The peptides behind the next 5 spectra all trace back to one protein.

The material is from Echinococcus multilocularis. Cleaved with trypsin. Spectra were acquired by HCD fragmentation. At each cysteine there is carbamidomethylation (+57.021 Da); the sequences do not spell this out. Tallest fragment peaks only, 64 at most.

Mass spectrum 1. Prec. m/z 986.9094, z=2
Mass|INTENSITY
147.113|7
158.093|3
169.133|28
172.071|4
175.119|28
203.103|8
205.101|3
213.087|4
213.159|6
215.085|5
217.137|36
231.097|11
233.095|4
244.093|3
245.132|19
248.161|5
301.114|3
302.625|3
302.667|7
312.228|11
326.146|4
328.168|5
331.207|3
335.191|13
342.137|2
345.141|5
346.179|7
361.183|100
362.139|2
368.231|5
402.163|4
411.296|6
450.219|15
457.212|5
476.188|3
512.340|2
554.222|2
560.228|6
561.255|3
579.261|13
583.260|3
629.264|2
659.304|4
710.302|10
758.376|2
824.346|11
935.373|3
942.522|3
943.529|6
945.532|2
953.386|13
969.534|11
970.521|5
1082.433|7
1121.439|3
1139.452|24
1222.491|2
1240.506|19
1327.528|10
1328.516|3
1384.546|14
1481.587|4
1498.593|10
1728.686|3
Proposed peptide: IMTENGSTGEENMEDSTK
P(correct): 99%
Peak annotations: 217.137: a2; 1139.452: y10; 245.132: b2; 1240.506: y11; 450.219: y4; 1384.546: y13; 953.386: y8; 579.261: y5; 335.191: y3; 824.346: y7; 231.097: int. TE; 1498.593: y14; 710.302: y6; 1327.528: y12; 203.103: int. TE-CO; 1082.433: y9; 346.179: b3; 147.113: y1; 328.168: b3-H2O; 215.085: int. MT-H2O; 345.141: int. TEN; 457.212: b4-H2O; 248.161: y2; 233.095: int. MT; 172.071: int. NG; 213.087: int. TE-H2O; 402.163: int. TENG; 561.255: y5-H2O; 1728.686: y16; 1121.439: y10-H2O; 935.373: y8-H2O; 244.093: int. EN; 301.114: int. ENG; 205.101: int. MT-CO; 362.139: int. MTE; 629.264: b6-NH3; 1222.491: y11-H2O

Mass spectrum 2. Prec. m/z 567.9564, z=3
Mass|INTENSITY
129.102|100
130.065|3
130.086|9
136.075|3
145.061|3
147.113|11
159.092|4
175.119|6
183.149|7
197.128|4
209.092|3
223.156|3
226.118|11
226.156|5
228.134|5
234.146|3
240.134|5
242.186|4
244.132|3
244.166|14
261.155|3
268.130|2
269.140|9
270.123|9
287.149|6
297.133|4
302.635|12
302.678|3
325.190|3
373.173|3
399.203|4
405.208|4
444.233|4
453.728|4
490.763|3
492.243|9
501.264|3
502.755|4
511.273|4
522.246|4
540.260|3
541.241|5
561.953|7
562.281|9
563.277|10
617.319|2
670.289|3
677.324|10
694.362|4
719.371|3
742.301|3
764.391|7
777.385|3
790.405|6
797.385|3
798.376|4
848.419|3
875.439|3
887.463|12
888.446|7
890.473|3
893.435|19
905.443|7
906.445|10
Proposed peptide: QWKDEKPLNASGSNK
P(correct): 99%
Peak annotations: 129.102: y1-H2O; 887.463: y9; 147.113: y1; 677.324: y7; 563.277: y6; 130.086: y1-NH3; 562.281: parent-NH3 3+; 492.243: y5; 561.953: parent-H2O 3+; 790.405: y8; 287.149: a2; 541.241: b4-NH3; 159.092: imm W; 444.233: y9 2+; 297.133: b2-H2O; 694.362: y13 2+; 798.376: b6-NH3; 405.208: y4; 399.203: b6-H2O 2+; 261.155: y2; 797.385: b6-H2O; 325.190: int. PLN; 670.289: b5-NH3; 501.264: int. KDEK; 373.173: int. KDE; 540.260: b4-H2O; 244.132: y2-NH3

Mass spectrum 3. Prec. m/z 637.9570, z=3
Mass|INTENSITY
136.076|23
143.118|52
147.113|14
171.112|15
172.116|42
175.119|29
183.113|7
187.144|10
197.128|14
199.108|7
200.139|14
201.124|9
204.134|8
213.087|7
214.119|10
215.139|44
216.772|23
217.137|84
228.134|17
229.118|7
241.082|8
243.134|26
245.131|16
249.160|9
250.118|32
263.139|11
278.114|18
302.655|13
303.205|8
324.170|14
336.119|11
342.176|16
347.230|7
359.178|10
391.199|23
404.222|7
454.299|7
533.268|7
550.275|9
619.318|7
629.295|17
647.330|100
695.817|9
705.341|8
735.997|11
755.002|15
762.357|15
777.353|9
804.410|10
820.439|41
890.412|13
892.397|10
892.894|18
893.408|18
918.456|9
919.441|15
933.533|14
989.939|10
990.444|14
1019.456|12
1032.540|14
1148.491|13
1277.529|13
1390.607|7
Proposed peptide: MLNYLEEEQDPSCKR
P(correct): 99%
Peak annotations: 647.330: y5; 217.137: a2; 175.119: y1; 136.076: imm Y; 391.199: int. LNY; 893.408: b7; 245.131: b2; 762.357: y6; 324.170: y5 2+; 1277.529: y10; 1148.491: y9; 890.412: y7; 1019.456: y8; 359.178: b3; 695.817: y11 2+; 550.275: y4; 777.353: y12 2+; 1390.607: y11

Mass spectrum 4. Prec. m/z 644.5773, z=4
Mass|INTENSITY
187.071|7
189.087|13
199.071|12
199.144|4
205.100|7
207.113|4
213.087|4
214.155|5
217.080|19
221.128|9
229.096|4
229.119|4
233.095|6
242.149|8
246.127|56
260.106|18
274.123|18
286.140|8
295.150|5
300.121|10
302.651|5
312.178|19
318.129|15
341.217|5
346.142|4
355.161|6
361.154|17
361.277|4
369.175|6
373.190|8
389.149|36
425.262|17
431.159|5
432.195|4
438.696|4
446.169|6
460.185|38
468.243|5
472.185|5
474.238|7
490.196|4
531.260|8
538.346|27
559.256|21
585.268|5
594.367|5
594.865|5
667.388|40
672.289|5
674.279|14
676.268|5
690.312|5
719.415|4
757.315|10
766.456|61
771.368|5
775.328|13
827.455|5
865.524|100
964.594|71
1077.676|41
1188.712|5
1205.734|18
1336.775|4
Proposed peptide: CIDAVDTFSETMQLVVVELIHR
P(correct): 99%
Peak annotations: 865.524: y7; 964.594: y8; 766.456: y6; 246.127: a2; 1077.676: y9; 667.388: y5; 460.185: b4; 389.149: b3; 538.346: y4; 559.256: b5; 217.080: int. DT; 312.178: y2; 1205.734: y10; 274.123: b2; 260.106: int. MQ; 425.262: y3; 361.154: a3; 318.129: int. SET; 674.279: b6; 189.087: int. DT-CO; 775.328: b7; 199.071: int. DT-H2O; 757.315: b7-H2O; 300.121: int. SET-H2O; 531.260: a5; 373.190: int. MQL; 286.140: int. DAV; 242.149: int. QL; 474.238: int. TMQL; 205.100: int. TM-CO; 187.071: int. DA; 233.095: int. TM; 341.217: int. QLV; 295.150: y2-NH3; 214.155: int. QL-CO; 594.865: y10-H2O 2+ isotope; 827.455: y14 2+; 594.367: y10-H2O 2+; 1188.712: y10-NH3; 1336.775: y11; 199.144: int. VV; 490.196: int. ETMQ; 719.415: y12 2+; 229.119: int. ID

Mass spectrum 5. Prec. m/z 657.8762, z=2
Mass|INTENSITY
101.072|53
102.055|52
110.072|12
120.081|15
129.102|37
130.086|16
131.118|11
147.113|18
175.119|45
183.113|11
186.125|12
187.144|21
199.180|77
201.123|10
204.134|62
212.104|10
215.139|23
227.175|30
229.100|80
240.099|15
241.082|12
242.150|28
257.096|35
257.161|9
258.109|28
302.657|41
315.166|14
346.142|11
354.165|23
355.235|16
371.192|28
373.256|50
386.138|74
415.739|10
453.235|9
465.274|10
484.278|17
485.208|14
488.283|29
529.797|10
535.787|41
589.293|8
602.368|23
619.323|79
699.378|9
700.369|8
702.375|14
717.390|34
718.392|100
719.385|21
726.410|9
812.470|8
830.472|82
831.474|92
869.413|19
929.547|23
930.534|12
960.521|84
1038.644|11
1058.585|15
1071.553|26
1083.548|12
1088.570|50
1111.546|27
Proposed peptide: ILQELVMDVVR
P(correct): 99%
Peak annotations: 718.392: y6; 831.474: y7; 960.521: y8; 619.323: y5; 199.180: a2; 101.072: imm Q; 102.055: imm E; 373.256: y3; 1088.570: y9; 175.119: y1; 535.787: y9-H2O 2+; 227.175: b2; 488.283: y4; 371.192: int. LQE; 1071.553: y9-NH3; 484.278: b4; 355.235: b3; 346.142: int. VMD; 257.161: y2-NH3

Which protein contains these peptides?
Coatomer subunit beta (EmuJ_000777200, A0A068Y5X9).

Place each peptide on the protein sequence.
MLNYLEEEQDPSCKR (179-193), CIDAVDTFSETMQLVVVELIHR (214-235), ILQELVMDVVR (317-327), IMTENGSTGEENMEDSTK (518-535), QWKDEKPLNASGSNK (993-1007).

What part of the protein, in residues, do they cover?
They account for 81 of the protein's 1024 residues (8%).